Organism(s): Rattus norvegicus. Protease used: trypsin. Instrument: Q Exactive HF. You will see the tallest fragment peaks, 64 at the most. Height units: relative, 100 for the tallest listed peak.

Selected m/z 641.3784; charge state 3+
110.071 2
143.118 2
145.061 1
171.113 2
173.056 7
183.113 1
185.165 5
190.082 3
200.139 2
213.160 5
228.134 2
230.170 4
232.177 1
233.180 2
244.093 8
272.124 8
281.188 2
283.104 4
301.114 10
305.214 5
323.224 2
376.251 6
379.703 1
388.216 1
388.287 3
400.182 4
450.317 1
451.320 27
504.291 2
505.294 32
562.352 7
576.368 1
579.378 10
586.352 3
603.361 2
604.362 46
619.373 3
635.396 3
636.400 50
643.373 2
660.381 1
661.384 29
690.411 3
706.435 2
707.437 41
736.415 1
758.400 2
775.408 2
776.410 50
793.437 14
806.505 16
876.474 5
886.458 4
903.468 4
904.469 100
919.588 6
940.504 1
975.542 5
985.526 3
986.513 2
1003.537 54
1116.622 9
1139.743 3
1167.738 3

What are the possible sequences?
1) [TMTpro]-AEVGDQVLVAGQK[TMTpro]: high

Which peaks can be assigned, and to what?
| m/z | ion |
|---|---|
| 143.118 | VA-CO internal |
| 145.061 | GD-CO internal |
| 171.113 | VA internal |
| 173.056 | GD internal |
| 185.165 | VL-CO internal |
| 200.139 | QV-CO internal |
| 213.160 | VL internal |
| 228.134 | QV internal |
| 244.093 | DQ internal |
| 272.124 | VGD internal |
| 301.114 | GDQ internal |
| 305.214 | whole tag |
| 376.251 | b1 |
| 400.182 | VGDQ internal |
| 451.320 | y1 |
| 505.294 | b2 |
| 562.352 | y2-NH3 |
| 576.368 | a3 |
| 579.378 | y2 |
| 586.352 | b3-H2O |
| 604.362 | b3 |
| 619.373 | y3-NH3 |
| 636.400 | y3 |
| 643.373 | b4-H2O |
| 661.384 | b4 |
| 690.411 | y4-NH3 |
| 707.437 | y4 |
| 758.400 | b5-H2O |
| 776.410 | b5 |
| 806.505 | y5 |
| 876.474 | a6 |
| 886.458 | b6-H2O |
| 904.469 | b6 |
| 919.588 | y6 |
| 975.542 | a7 |
| 985.526 | b7-H2O |
| 986.513 | b7-NH3 |
| 1003.537 | b7 |
| 1116.622 | b8 |

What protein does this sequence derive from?
Similar to CLIP-170-related protein (Predicted) (Clip3, A6J9W1), residues 416 to 428.

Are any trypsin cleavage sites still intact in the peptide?
No.

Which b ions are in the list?
b1, b2, b3, b4, b5, b6, b7 and b8.

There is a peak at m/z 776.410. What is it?
m/z 776.410 is b5: the first 5 residues (AEVGD), charge 1+.